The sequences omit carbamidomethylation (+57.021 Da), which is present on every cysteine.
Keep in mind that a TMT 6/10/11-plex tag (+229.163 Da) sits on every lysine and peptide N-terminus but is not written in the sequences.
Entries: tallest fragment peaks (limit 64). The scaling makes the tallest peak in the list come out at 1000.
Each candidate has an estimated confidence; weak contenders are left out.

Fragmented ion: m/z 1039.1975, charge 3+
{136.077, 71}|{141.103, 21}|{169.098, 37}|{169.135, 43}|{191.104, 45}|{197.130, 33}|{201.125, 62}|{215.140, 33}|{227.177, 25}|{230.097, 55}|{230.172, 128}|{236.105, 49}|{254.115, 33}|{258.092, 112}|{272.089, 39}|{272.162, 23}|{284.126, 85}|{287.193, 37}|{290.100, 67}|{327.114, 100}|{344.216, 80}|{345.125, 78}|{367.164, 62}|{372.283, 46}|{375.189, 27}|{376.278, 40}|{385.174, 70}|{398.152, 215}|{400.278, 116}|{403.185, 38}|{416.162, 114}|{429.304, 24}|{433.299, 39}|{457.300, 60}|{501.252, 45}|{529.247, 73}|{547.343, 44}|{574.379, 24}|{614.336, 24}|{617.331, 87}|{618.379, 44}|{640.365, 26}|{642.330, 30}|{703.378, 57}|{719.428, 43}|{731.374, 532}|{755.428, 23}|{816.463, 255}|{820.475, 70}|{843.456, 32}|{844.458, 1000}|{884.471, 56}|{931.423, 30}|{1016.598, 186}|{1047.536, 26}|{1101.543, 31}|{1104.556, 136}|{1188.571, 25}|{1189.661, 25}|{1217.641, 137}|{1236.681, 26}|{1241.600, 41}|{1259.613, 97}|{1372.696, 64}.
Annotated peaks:
376.28 → y1 +K
433.30 → y2 +G
547.34 → y3 +N
618.38 → y4 +A
719.43 → y5 +T
820.48 → y6 +T
1016.60 → y8 +PV
1236.68 → y10 +GY
287.19 → b1 +G
400.28 → b2 +I
755.43 → b6
884.47 → b7 +E
1047.54 → b8 +Y
1104.56 → b9 +G
1217.64 → b10 +I
372.28 → a2
284.13 → PAD internal
385.17 → PADT internal
136.08 → immonium Y
230.17 → cleaved tag
Suggested sequence: GIPSNGEYGIPADTMFGYPVTTANGK
Match probability: 0.99
Molecular formula: C134[13C]8H217N31[15N]2O43S | Theoretical neutral mass: 3114.5738 Da | Precursor mass error: -1.0 ppm | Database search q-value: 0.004 | Source protein: Malate dehydrogenase (mdh, Q0K8F5) | Location: 266-291 | Taxon: Cupriavidus necator | Neutral mass: 3114.571 Da | Order not fixed by the main ion series: P3-G6, P11-F16, G17-Y18, P19-V20

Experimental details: Source organism: Cupriavidus necator H16. Sample details: strain: H16; material: cells. The proteins were cleaved with trypsin. Instrument = Q Exactive. Where isotope peaks gave a fragment's charge, it was converted to its singly charged m/z.